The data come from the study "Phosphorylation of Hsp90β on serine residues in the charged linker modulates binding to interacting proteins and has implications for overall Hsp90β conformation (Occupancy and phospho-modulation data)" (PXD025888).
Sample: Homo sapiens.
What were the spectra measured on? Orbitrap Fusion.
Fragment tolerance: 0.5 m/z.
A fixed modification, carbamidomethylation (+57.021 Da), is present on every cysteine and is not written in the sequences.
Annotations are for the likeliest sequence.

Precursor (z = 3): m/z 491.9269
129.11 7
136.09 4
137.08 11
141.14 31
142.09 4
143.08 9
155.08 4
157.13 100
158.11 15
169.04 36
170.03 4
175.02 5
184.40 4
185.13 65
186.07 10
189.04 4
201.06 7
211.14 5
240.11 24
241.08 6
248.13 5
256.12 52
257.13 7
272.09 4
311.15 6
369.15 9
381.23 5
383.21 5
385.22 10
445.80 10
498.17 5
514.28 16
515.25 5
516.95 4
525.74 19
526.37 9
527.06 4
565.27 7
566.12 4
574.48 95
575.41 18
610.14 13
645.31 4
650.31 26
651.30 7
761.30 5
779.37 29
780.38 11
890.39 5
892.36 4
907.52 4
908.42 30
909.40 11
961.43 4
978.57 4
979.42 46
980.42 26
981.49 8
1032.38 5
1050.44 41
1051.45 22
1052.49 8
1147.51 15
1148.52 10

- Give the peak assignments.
  a2 157.13
y1 or b2 185.13
y2 or b3 256.12
y3 385.22
y7-H2O^2+ 445.80
y4 514.28
y4 iso1 515.25
y9^2+ 525.74
y10-H2O^2+ 565.27
y10^2+ 574.48
y11^2+ or b12^2+ 610.14
y5 650.31
y5 iso1 651.30
y6-H2O 761.30
y6 779.37
y6 iso1 780.38
y7-H2O 890.39
y7 908.42
y7 iso1 909.40
y8-H2O 961.43
y8 979.42
y8 iso1 980.42
y9 1050.44
y9 iso1 1051.45
y10 1147.51
y10 iso1 1148.52

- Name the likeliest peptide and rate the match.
  ALAAPAAEEK(+8.01)EEAR(+10.01)
Probability correct: 99%

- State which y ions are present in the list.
  y3, y4, y5, y6, y7, y8, y9 and y10.